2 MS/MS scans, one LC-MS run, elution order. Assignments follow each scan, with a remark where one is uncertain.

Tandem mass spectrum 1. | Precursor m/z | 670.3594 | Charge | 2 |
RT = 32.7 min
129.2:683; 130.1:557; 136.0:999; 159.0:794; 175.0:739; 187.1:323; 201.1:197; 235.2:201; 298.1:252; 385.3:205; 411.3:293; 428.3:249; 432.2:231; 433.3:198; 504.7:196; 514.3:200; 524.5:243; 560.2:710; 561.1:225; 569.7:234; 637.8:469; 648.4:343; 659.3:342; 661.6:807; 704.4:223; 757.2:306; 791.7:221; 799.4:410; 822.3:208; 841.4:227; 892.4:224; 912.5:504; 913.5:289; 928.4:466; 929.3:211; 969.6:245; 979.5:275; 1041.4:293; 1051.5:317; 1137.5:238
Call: SALRLYTSSWR
Chance of being right: 98%
Lower-ranked matches: none found
Theoretical neutral mass: 1338.7044 Da | Measured neutral mass: 1338.704 Da
Fragment ions: [(136.0, "Imm-Y"), (661.6, "parent-18(2+)"), (175.0, "y1"), (912.5, "y7"), (799.4, "y6"), (1051.5, "y8-17"), (411.3, "b4-17"), (913.5, "y7 iso1"), (979.5, "b9"), (428.3, "b4"), (892.4, "b8"), (704.4, "b6")]

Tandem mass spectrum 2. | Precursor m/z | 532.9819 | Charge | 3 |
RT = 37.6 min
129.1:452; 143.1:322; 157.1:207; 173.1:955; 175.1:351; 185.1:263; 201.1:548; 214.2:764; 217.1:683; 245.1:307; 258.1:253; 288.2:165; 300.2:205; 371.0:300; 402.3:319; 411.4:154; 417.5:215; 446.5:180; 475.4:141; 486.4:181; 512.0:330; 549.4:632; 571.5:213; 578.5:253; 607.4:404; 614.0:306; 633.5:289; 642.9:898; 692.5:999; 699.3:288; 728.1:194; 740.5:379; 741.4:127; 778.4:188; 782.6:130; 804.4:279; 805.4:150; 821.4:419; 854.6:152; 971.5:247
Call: AGGVVKIVREHYLR
Chance of being right: 45%
Lower-ranked matches: none found
Measured neutral mass: 1595.924 Da
Fragment ions: [(129.1, "b2"), (607.4, "y9(2+)"), (175.1, "y1"), (699.3, "y5-18"), (157.1, "y1-18"), (288.2, "y2")]

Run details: Digest: trypsin. Mass spectrometer: Orbitrap Fusion. Fragmentation method: HCD. Fragment tolerance: 0.5 m/z.